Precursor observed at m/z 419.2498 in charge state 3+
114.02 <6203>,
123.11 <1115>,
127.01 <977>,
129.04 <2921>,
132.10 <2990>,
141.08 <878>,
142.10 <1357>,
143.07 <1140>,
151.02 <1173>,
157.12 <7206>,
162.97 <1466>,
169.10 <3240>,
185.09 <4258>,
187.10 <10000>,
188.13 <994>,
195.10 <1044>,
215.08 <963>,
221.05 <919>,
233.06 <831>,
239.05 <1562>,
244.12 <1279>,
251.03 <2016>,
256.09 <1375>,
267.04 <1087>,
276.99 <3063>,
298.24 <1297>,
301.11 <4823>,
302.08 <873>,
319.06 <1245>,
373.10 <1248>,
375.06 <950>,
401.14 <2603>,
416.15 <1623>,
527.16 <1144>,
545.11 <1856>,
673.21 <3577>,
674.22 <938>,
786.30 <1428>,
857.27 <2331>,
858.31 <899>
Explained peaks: y2 = 244.12, y3 = 301.11, y3++ = 151.02, y4 = 416.15, y5 = 545.11, y6 = 673.21, y7 = 786.30, y8 = 857.27, b2 = 215.08, y1-H2O = 129.04, y5-H2O = 527.16, a2 = 187.10, y6 13C = 674.22, y8 13C = 858.31
Best match: TIALAIKEDGPK (confidence 0.99)
PTMs: none; Chemical formula: C56H98N14O18; Monoisotopic mass: 1254.7184 Da; Bond coverage: 8 of 11; Source protein: Uncharacterized protein ORF78 (ORF78, F1D1A0); Position in protein: 178-189; Measured neutral mass: 1254.728 Da

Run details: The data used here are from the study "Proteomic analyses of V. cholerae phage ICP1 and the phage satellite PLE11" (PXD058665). The study covers Vibrio cholerae O1 biovar El Tor str. N16961 and Vibrio phage ICP1_2006_E. Sample conditions: strain: ICP1_2006_Dha_E deltaCRISPR deltacas2-3; material: purified ICP1 virions; genotype: PLE-negative host; treatment: infection with ICP1_2006_Dha_E deltaCRISPR deltacas2-3 at MOI 2.5. Proteins were subjected to digestion with trypsin. Run on Orbitrap Fusion Lumos, fragmented with HCD. Fragment m/z values are accurate only to about 0.5.